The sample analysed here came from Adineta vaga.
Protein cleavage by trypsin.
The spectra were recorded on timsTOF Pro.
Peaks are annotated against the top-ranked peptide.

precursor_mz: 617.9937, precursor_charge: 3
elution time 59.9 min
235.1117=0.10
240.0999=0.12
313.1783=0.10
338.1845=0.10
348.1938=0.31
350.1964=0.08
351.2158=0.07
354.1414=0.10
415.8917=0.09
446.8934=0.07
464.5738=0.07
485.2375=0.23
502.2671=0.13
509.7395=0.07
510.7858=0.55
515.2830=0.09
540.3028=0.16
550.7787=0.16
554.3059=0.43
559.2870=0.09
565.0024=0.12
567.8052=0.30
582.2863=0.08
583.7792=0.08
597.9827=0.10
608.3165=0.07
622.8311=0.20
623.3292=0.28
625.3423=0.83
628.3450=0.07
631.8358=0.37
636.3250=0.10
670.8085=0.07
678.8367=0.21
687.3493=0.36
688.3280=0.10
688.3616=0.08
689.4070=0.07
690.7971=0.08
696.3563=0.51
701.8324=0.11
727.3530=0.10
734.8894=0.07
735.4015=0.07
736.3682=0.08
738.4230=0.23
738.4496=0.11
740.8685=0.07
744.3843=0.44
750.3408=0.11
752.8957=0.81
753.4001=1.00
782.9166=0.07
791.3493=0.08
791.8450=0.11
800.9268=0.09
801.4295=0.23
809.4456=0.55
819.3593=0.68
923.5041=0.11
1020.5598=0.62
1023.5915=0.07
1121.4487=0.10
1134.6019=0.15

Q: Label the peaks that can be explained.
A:
554.3059	y4+
625.3423	y5+
313.1783	y5++
738.4230	y6+
923.5041	y8+
1020.5598	y9+
510.7858	y9++
1134.6019	y10+
567.8052	y10++
631.8358	y11++
696.3563	y12++
752.8957	y13++
809.4456	y14++
235.1117	b2+
348.1938	b3+
608.3165	y5-NH3+
502.2671	y9-NH3++
559.2870	y10-NH3++
622.8311	y11-H2O++
623.3292	y11-NH3++
687.3493	y12-H2O++
744.3843	y13-NH3++
800.9268	y14-NH3++
485.2375	int(LEQN)
753.4001	y13++ 13C

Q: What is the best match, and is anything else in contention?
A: {"SFILEQNPNALAHLER": "very strong, 99%"}

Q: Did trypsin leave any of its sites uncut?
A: No.

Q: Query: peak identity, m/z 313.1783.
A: Ion y5++ is the peak at m/z 313.1783: the last 5 residues (AHLER), charge 2+.